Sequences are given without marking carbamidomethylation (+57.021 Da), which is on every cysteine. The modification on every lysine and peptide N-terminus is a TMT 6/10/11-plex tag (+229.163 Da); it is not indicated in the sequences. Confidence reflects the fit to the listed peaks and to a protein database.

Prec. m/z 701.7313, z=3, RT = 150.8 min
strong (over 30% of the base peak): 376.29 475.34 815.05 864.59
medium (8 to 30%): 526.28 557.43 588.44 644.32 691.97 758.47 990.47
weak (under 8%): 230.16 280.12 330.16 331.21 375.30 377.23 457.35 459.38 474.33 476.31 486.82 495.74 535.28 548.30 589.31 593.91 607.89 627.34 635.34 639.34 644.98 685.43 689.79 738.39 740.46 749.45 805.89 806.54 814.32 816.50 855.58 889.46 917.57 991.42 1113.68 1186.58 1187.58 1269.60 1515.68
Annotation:
y(1) +K	376.29
y(2) +V	475.34
y(3) +L	588.44
y(5) +ID	816.50
y(6) +T	917.57
y(8) +PV	1113.68
y(8)++	557.43
y(9)++ +T	607.89
b(1) +T	331.21
b(6)	889.46
b(7) +T	990.47
b(7)++	495.74
b(9) +PV	1186.58
b(9)++	593.91
b(10)++ +T	644.32
b(12) +ID	1515.68
b(13)++ +L	815.05
b(14)++ +V	864.59
y(8)-H2O++	548.30
b(10)-H2O	1269.60
b(10)-H2O++	635.34
b(11)-H2O++	691.97
b(12)-H2O++	749.45
b(13)-H2O++	805.89
b(14)-H2O++	855.58
b(5) or b(12)++	758.47
y(1) isotope	377.23
y(2) isotope	476.31
y(3) isotope	589.31
b(7) isotope	991.42
b(9) isotope	1187.58
Proposed sequence: TPSNEMTPVTIDLVK
Conf.: 0.99
Modifications: only the fixed ones | Mass error: +1.0 ppm | Intensity explained: 92% | Measured neutral mass: 2102.172 Da | Order not shown by the fragments: P2-M6, P8-V9, I11-D12

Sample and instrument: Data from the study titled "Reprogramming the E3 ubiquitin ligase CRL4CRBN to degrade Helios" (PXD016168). Taxon: Homo sapiens. Recorded for this sample: run type: fraction series; strain: Jurkat; material: cells; health: T-cell acute lymphoblastic leukemia cell line; time: 4 hours; tmt channels: vehicle (DMSO) x3, ALV1 1 µM, ALV2 1 µM; fraction: 1. Proteolytic enzyme: trypsin. Instrument: Orbitrap Fusion Lumos; fragmentation: CID. Fragment m/z values are accurate only to about 0.5.